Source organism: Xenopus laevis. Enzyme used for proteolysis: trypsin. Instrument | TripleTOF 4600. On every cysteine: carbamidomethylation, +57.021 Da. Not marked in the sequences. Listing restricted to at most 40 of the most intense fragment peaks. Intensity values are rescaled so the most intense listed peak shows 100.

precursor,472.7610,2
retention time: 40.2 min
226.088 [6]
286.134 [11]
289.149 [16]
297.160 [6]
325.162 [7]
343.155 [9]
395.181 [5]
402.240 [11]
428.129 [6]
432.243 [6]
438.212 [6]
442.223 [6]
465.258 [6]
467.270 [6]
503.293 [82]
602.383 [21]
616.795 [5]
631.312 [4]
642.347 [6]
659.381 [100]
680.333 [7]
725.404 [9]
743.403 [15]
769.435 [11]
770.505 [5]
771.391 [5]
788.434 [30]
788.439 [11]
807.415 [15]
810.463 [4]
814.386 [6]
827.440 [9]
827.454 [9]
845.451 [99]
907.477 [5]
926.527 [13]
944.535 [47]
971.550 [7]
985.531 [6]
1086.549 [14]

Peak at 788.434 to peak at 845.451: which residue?
The residue matching the gap of 57.017 is glycine (G), residue mass 57.021.

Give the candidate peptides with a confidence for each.
VGEGVTINR
Confidence: 99%
Next best: nothing close

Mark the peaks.
b(3) 286.134 | b(4) 343.155 | y(3) 402.240 | b(5) 442.223 | y(4) 503.293 | y(6)-NH3 642.347 | y(6) 659.381 | y(7)-NH3 771.391 | y(7) 788.434 | y(8)-H2O 827.440 | y(8) 845.451

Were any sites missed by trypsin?
Missed sites: 0.